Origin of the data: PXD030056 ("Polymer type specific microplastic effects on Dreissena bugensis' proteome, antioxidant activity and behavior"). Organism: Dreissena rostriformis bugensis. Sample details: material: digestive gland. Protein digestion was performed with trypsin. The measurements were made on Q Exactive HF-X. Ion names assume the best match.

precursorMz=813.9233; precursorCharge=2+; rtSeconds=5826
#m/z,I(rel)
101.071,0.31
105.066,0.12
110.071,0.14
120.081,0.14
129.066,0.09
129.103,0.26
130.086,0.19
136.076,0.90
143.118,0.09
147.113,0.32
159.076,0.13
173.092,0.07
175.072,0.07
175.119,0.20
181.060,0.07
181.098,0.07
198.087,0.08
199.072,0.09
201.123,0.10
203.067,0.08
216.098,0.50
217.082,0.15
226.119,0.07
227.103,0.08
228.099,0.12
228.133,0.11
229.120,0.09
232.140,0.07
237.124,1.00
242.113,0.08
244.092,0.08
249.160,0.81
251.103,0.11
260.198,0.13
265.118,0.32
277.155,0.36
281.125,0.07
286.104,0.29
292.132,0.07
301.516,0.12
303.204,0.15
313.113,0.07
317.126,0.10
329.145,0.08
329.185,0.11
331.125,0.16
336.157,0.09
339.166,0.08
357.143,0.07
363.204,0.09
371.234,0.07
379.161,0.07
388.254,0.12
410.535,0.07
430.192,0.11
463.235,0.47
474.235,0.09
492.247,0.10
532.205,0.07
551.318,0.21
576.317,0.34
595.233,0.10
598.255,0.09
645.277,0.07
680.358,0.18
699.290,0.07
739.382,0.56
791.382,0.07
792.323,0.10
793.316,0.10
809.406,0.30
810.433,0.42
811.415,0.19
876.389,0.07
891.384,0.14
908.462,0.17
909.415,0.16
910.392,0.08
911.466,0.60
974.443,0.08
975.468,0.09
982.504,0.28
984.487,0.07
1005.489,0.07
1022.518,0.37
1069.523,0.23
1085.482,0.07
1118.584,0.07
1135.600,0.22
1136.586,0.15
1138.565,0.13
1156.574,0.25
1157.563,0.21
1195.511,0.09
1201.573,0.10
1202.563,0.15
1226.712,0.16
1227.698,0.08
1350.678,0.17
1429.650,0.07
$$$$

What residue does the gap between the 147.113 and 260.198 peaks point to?
They sit 113.085 apart, and that matches leucine or isoleucine (L/I) (residue mass 113.084).

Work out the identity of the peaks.
136.076: Y immonium, 249.160: a2, 1022.518: y8, 277.155: b2, 147.113: y1, 101.071: Q immonium, 809.406: y6, 129.103: y1-H2O, 1135.600: y9, 551.318: y4, 130.086: y1-NH3, 680.358: y5, 1350.678: y11, 908.462: y7, 260.198: y2, 388.254: y3, 329.185: internal-SQL, 492.247: b4, 474.235: b4-H2O, 1118.584: y9-NH3, 379.161: internal-YSQ, 1005.489: y8-NH3, 371.234: y3-NH3

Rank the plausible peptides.
LYSQLNVEEYQLK (almost certain)

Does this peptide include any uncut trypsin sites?
The peptide contains none.